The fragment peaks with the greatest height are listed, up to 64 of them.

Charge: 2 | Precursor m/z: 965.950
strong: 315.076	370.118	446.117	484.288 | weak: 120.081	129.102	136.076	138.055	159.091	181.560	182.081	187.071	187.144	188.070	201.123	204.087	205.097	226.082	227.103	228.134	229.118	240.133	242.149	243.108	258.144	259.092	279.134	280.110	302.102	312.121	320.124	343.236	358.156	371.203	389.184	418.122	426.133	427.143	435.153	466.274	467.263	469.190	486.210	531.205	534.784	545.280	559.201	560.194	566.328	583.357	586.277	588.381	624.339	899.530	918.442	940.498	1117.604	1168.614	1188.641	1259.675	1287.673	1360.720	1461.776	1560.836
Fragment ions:
159.091 imm W
205.097 y1
226.082 b2-NH3
243.108 b2
320.124 y2
371.203 b3
435.153 y3
466.274 b4-H2O
467.263 b4-NH3
484.288 b4
534.784 b9++
566.328 b5-NH3
583.357 b5
940.498 b8
Leading candidate: NQKIVNGWQVEEADDW (prob. 0.99)
PTMs: none
Monoisotopic mass: 1929.8857 Da
Share of listed intensity explained: 20%
Cleavages seen: 9 of 15
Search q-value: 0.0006
Protein: Glycogen phosphorylase, brain form (PYGB, P11216)
Position in protein: 168-183
Organism: Homo sapiens
Measured neutral mass: 1929.885 Da
Order not shown by the fragments: N1-Q2, N6-W8, V10-A13

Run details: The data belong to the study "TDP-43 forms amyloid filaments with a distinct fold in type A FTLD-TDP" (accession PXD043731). Species: Homo sapiens. Protease used: chymotrypsin. Measured on Orbitrap Eclipse (HCD).